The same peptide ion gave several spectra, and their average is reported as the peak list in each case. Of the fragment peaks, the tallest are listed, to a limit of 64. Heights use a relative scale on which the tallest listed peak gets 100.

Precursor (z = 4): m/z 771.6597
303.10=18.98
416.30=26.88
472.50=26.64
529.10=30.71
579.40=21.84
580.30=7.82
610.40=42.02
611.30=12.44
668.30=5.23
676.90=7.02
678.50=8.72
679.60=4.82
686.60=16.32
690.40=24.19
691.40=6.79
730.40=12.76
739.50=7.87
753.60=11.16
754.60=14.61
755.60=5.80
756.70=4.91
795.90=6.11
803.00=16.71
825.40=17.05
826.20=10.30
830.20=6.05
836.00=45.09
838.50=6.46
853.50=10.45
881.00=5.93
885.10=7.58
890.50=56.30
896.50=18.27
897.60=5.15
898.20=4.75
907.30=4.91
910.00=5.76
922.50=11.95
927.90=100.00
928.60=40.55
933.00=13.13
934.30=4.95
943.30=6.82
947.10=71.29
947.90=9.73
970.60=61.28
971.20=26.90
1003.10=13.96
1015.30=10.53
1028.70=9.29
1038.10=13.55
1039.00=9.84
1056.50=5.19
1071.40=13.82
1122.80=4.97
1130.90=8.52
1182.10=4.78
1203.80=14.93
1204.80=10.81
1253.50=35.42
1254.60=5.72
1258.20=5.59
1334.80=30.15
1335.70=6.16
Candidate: VHHVNENILYC[+57.0215]PLSILTALAM[+15.9949]VYLGAR, 0.99
Mods: carbamidomethylation on C11 and oxidation on M21
Calculated monoisotopic mass: 3082.6096 Da
Bonds covered: 13 of 26
Source protein: Ovalbumin-related protein Y (SERPINB14B, P01014)
Position in protein: 21-47
Protein's organism: Gallus gallus
Residues the ladder does not order: V1-I8, P12-A18
Interpreted peaks: 303.10 -> y3 | 416.30 -> y4 | 579.40 -> y5 | 678.50 -> y6 | 825.40 -> y7 | 896.50 -> y8 | 933.00 -> y17++ | 1071.40 -> y19++ | 472.50 -> b8++ | 1056.50 -> b9 | 529.10 -> b9++ | 610.40 -> b10++ | 690.40 -> b11++ | 1038.10 -> b18++ | 1203.80 -> b21++ | 803.00 -> b21+++ | 1253.50 -> b22++ | 836.00 -> b22+++ | 1334.80 -> b23++ | 890.50 -> b23+++ | 927.90 -> b24+++ | 947.10 -> b25+++ | 970.60 -> b26+++ | 580.30 -> y5 13C | 679.60 -> y6 13C | 897.60 -> y8 13C

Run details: The sample analysed here came from Gallus gallus. Fragmentation | CID. Fragment tolerance: 0.5 m/z.